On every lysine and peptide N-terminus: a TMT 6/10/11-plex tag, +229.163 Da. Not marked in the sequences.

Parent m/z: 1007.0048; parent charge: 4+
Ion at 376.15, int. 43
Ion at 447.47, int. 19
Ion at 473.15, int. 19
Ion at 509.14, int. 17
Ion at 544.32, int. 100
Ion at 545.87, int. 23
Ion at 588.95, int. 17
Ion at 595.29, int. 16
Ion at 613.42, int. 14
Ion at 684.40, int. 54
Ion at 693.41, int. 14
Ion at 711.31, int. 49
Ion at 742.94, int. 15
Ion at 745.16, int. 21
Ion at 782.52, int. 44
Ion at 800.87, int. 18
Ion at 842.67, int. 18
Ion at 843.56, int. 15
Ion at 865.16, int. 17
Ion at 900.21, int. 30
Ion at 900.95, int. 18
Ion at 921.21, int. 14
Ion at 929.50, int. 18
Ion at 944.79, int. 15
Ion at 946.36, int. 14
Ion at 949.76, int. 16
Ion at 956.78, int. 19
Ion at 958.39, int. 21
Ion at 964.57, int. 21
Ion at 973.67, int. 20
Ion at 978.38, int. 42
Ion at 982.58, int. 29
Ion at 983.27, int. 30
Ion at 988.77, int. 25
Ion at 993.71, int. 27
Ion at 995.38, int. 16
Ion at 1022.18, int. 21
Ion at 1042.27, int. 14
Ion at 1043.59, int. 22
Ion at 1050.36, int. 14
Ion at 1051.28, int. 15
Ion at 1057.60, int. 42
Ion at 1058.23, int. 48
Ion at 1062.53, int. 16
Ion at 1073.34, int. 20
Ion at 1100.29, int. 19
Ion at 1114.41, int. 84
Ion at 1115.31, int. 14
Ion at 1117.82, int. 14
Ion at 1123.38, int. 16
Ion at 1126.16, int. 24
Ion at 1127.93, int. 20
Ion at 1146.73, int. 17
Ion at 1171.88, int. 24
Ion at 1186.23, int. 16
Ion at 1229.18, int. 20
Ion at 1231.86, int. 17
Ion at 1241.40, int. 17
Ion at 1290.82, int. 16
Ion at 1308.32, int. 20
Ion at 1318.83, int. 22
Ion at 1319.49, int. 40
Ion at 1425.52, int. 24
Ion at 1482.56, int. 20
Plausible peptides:
#1 LLTTALGLDKDQEEQLNNS[Phospho]LNNS[Phospho]IAS[Phospho]PAK - probable
Modified residues: phosphorylation on S19, phosphorylation on S23 and phosphorylation on S26
Monoisotopic mass: 4023.9817 Da
Precursor error: +2.1 ppm
Intensity explained: 44%
Protein: SWI/SNF-related matrix-associated actin-dependent regulator of chromatin subfamily A containing DEAD/H box 1 homolog (Etl1, Q9VL72)
Residues: 816-844
Taxon: Drosophila melanogaster
Observed mass: 4023.990 Da
Order taken from the database: L1-T4, A5-K10, D11-E14, N17-N21, S23-I24, P27-A28
Assignments: 376.15 y1, 544.32 y3, 711.31 y4, 782.52 y5, 1062.53 y7, 588.95 y8++, 956.78 y14++, 1123.38 y25+++, 742.94 b10++, 993.71 b14++, 1057.60 b15++, 1114.41 b16++, 1425.52 b21++, 1482.56 b22++, 613.42 y4-H3PO4, 684.40 y5-H3PO4, 964.57 y7-H3PO4, 1319.49 b20-H3PO4++, 842.67 b6 or y12++, 982.58 parent-H3PO4++++

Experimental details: Taxon: Drosophila melanogaster. 500-600 oocytes or eggs homogenized, alkylated, acetone-precipitated, trypsin digested, TMT10plex labelled, pooled; high-pH reversed-phase fractionation or TiO2 phosphopeptide enrichment; nanoLC C18 on Orbitrap Fusion, HCD MS2 (global) or MSA SPS-MS3 / neutral-loss-triggered MS3 (phospho). Recorded for this sample: material: mature oocytes and activated unfertilized eggs (mixed in TMT set); extract: global proteome (high-pH reversed-phase fractions combined); mixed conditions: control and calcineurin-perturbed germline, oocyte and activated egg. The peptides come from proteins digested with trypsin. Instrument: Orbitrap Fusion. Low-resolution MS/MS; allow 0.5 m/z on fragment masses.